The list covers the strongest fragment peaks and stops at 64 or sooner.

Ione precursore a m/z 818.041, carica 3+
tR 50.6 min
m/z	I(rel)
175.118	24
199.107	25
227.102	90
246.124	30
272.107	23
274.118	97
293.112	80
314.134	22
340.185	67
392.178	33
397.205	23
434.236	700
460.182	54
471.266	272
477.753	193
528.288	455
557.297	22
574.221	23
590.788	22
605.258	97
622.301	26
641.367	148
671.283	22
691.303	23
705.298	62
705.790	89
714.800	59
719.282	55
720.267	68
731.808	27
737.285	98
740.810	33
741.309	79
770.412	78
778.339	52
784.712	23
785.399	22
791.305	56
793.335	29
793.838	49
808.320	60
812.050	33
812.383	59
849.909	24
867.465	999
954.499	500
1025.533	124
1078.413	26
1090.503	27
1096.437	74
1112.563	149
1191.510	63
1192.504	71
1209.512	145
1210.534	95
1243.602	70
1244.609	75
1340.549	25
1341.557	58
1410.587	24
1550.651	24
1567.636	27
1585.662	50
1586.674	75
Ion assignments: {"175.118": "y1 +R", "471.266": "y4 +PAQ", "528.288": "y5 +G", "641.367": "y6 +L", "770.412": "y7 +E", "867.465": "y8 +P", "434.236": "y8(2+)", "954.499": "y9 +S", "477.753": "y9(2+)", "1025.533": "y10 +A", "1112.563": "y11 +S", "1243.602": "y12 +M", "622.301": "y12(2+)", "274.118": "b2 +SW", "460.182": "b4 +GE", "574.221": "b5 +N", "737.285": "b6 +Y", "808.320": "b7 +A", "1096.437": "b11", "1209.512": "b12 +L", "1340.549": "b13 +M", "1585.662": "b16 +SAS", "849.909": "y18-NH3(2+)", "719.282": "b6-H2O", "720.267": "b6-NH3", "791.305": "b7-NH3", "1078.413": "b11-H2O", "1191.510": "b12-H2O", "1567.636": "b16-H2O", "246.124": "a2", "812.050": "parent-H2O(3+)", "199.107": "int PE-CO", "227.102": "int PE", "314.134": "int SPE", "340.185": "int PEL", "397.205": "int PELG", "812.383": "parent-H2O(3+) 13C", "1192.504": "b12-H2O 13C", "1244.609": "y12 13C", "1586.674": "b16 13C"}
Match: SWGENYAGSSGLMSASPELGPAQR
Chance of being right: 99%
PTMs: none
Intensity explained: 83%
Protein's organism: Homo sapiens
Observed mass: 2451.101 Da
Stretches of unproven order: S1-W2, G3-E4, G8-G11, P21-Q23

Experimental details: The material is from Homo sapiens. Fragmentation | HCD.